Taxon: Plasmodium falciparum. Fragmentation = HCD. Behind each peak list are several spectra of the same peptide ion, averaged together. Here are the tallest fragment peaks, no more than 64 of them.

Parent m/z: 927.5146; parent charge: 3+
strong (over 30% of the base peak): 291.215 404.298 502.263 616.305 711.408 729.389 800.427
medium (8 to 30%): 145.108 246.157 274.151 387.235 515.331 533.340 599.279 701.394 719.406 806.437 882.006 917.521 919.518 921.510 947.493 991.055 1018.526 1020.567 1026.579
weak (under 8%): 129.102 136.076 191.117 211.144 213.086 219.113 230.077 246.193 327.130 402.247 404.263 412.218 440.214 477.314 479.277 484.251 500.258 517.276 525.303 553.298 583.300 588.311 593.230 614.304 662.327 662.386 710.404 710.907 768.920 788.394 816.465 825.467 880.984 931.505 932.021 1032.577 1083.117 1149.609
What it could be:
1. (itraq4)-ELDNLAFALLDK(itraq4)ETLSGEEIK(itraq4) (secure)
Modified residues: an iTRAQ 4-plex tag on the N-terminus, an iTRAQ 4-plex tag on K12 and an iTRAQ 4-plex tag on K21
Molecular formula: C116[13C]9H206N27[15N]3O40
Calculated mass: 2779.5221 Da
Residues whose order the peaks leave open: none
Annotated peaks: 145.108 = cleaved tag; 191.117 = int. AF-28; 219.113 = int. AF; 230.077 = int. DN; 246.157 = a1; 274.151 = b1; 291.215 = y1; 387.235 = b2; 402.247 = int. K(itraq4)E; 404.298 = y2; 484.251 = b3-18; 502.263 = b3; 515.331 = y3-18; 517.276 = int. DK(itraq4)E; 533.340 = y3; 588.311 = a4; 599.279 = b4-17; 616.305 = b4; 662.386 = y4; 701.394 = y5-18; 711.408 = y10^2+; 719.406 = y5; 729.389 = b5; 768.920 = y11^2+; 800.427 = b6; 806.437 = y6; 816.465 = b12^2+; 825.467 = y12^2+; 880.984 = b13^2+; 882.006 = y13^2+; 917.521 = y14^2+; 919.518 = y7; 921.510 = prec-18^3+; 931.505 = b14^2+; 932.021 = b14^2+ isotope; 947.493 = b7; 991.055 = y15^2+; 1018.526 = b8; 1020.567 = y8; 1026.579 = y16^2+; 1083.117 = y17^2+; 1149.609 = y9